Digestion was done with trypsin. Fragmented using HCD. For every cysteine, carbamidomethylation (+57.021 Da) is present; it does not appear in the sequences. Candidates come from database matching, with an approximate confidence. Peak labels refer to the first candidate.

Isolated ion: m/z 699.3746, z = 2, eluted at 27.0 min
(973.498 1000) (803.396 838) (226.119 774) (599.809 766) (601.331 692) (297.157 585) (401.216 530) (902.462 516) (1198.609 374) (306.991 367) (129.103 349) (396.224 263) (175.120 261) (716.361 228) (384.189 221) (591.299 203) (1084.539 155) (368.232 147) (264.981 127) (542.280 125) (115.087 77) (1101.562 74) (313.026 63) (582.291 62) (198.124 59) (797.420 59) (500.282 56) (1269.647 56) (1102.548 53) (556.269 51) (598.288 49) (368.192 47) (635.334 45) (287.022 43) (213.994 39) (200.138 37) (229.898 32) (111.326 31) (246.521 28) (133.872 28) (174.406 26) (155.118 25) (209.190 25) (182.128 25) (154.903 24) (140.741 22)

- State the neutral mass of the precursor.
  (m/z − 1.00728) × 2 = 1396.735 Da.

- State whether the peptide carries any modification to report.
  Modifications to report: none.

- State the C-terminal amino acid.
  The residue is arginine (R).

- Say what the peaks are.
  y1: 175.120
b2-H2O: 182.128
internal-PQ-CO: 198.124
b2: 200.138
internal-PQ: 226.119
internal-APQ: 297.157
internal-APQA: 368.192
y3-NH3: 384.189
internal-PQAV: 396.224
y3: 401.216
y4: 500.282
y10-H2O++: 542.280
y11-NH3++: 591.299
internal-PQAVSD: 598.288
y11++: 599.809
y5: 601.331
y12++: 635.334
y6: 716.361
b8: 797.420
y7: 803.396
y8: 902.462
y9: 973.498
y10-NH3: 1084.539
y10: 1101.562
y11: 1198.609
y12: 1269.647

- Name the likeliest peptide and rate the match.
  KAPQAVSDTVPER
Confidence: 0.99
Other candidates: nothing close

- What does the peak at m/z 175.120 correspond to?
  The ion y1 gives the peak at m/z 175.120; it corresponds to the last residue (R), charge 1+.

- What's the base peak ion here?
  The ion observed at m/z 973.498 is y9. It represents the last 9 residues (AVSDTVPER), charge 1+.

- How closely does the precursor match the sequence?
  From the calculated m/z, 699.3728, an error of +2.6 ppm follows.

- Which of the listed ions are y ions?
  y1, y3, y4, y5, y6, y7, y8, y9, y10, y11 and y12.